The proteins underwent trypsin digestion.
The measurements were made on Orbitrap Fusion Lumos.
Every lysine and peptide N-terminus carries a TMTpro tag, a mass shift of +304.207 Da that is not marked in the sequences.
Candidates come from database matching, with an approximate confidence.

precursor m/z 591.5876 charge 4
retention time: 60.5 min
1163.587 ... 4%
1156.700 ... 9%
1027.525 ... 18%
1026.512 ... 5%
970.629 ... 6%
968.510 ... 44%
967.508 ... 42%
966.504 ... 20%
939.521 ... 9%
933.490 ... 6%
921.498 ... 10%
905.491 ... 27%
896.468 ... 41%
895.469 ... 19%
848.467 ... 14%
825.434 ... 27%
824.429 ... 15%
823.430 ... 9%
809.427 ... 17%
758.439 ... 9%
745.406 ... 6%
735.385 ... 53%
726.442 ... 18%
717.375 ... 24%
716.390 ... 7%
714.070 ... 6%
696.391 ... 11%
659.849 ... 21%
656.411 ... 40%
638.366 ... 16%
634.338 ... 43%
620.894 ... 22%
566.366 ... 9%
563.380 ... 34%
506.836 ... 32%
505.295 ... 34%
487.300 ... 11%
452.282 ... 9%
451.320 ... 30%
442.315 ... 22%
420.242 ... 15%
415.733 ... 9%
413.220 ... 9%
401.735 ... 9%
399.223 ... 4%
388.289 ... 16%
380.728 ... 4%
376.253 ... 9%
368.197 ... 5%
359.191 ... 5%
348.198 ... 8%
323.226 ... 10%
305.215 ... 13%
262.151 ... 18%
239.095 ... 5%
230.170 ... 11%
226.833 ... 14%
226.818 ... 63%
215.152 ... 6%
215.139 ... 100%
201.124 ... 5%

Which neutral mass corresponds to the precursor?
(m/z − 1.00728) × 4 = 2362.321 Da.

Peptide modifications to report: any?
Yes. To be listed: oxidation on M7.

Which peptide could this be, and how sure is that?
DVDTLGM[Oxidation]ADIEKK
Match confidence: 99%

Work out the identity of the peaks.
451.320: y1, 442.315: y2 2+, 506.836: y3 2+, 563.380: y4 2+, 620.894: y5 2+, 656.411: y6 2+, 758.439: y8 2+, 420.242: b1, 634.338: b3, 735.385: b4, 848.467: b5, 905.491: b6, 726.442: y8-CH4SO 2+, 717.375: b4-H2O, 305.215: tag ion

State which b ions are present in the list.
b1, b3, b4, b5 and b6.